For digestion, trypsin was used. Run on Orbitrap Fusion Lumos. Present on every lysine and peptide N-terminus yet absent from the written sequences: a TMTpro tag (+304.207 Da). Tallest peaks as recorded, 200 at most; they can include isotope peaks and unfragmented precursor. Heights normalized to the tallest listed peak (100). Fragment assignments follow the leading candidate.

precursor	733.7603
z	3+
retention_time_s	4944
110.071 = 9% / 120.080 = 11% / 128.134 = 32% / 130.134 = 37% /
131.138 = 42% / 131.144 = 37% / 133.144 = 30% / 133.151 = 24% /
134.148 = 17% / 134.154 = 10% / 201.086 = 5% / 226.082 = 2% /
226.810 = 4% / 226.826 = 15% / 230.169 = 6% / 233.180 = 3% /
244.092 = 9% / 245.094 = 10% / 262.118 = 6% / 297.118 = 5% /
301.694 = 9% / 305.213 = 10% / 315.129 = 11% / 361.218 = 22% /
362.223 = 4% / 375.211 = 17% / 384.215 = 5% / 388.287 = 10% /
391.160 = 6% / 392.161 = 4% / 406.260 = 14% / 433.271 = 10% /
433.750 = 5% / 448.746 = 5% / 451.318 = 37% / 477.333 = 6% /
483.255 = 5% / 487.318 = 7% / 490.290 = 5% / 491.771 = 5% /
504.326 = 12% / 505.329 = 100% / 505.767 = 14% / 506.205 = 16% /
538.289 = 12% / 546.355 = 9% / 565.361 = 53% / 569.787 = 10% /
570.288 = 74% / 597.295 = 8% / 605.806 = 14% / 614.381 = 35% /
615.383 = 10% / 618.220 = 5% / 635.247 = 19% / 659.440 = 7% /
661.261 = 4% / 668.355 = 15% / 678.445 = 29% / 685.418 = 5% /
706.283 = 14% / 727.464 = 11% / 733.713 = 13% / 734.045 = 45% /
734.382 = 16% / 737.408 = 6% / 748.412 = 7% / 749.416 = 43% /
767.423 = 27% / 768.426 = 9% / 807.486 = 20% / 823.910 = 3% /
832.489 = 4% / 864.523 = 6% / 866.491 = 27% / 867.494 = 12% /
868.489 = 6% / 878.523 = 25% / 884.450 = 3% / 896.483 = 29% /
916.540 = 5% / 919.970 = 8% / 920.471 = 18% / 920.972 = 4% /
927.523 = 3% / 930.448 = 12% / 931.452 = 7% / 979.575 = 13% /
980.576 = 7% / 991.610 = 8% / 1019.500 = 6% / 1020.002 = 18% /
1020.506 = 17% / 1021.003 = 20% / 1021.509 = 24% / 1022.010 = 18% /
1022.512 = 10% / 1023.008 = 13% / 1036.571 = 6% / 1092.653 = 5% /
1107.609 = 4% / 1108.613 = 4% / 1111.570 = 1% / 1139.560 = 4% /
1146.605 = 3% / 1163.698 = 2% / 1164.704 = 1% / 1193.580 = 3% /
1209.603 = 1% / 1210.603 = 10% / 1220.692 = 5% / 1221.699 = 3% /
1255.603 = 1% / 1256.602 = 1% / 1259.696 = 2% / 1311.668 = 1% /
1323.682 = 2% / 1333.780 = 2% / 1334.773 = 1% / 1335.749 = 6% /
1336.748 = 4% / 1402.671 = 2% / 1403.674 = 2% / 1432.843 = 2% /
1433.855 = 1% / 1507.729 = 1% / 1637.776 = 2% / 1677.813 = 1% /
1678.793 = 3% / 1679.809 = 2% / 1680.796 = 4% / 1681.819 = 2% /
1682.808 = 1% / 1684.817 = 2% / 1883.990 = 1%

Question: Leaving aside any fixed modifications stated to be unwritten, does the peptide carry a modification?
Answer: Modifications to report: none.

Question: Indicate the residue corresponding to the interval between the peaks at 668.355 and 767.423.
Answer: Here the gap is 99.068, a match for valine (V) with its residue mass of 99.068.

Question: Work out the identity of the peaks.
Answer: 110.071 is imm. H, 128.134 is tag reporter, 130.134 is tag reporter, 131.138 is tag reporter, 131.144 is tag reporter, 133.144 is tag reporter, 133.151 is tag reporter, 134.148 is tag reporter, 134.154 is tag reporter, 244.092 is internal AGD, 305.213 is intact tag, 451.318 is y1, 614.381 is y2, 615.383 is y2 iso1, 668.355 is b3, 727.464 is y3, 749.416 is b4-H2O, 767.423 is b4, 768.426 is b4 iso1, 864.523 is y4, 866.491 is b5, 867.494 is b5 iso1, 979.575 is b6, 980.576 is b6 iso1, 1036.571 is y6, 1092.653 is b7, 1107.609 is y7, 1108.613 is y7 iso1, 1163.698 is b8, 1164.704 is b8 iso1, 1220.692 is y8, 1221.699 is y8 iso1, 1333.780 is y9, 1334.773 is y9 iso1, 1335.749 is b10, 1336.748 is b10 iso1, 1432.843 is y10, 1433.855 is y10 iso1

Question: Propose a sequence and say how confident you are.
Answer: AEYVVILAGDHIYK
Confidence: 0.99
Also possible: none
Apparently also in the isolation window: TVPM[Oxidation]FNEALAELNK, 3+, precursor 734.41. Ions: 505.329 is b2, 565.361 is y2, 678.445 is y3, 807.486 is y4, 878.523 is y5, 896.483 is b5, 991.610 is y6, 1210.603 is b8, 1323.682 is b9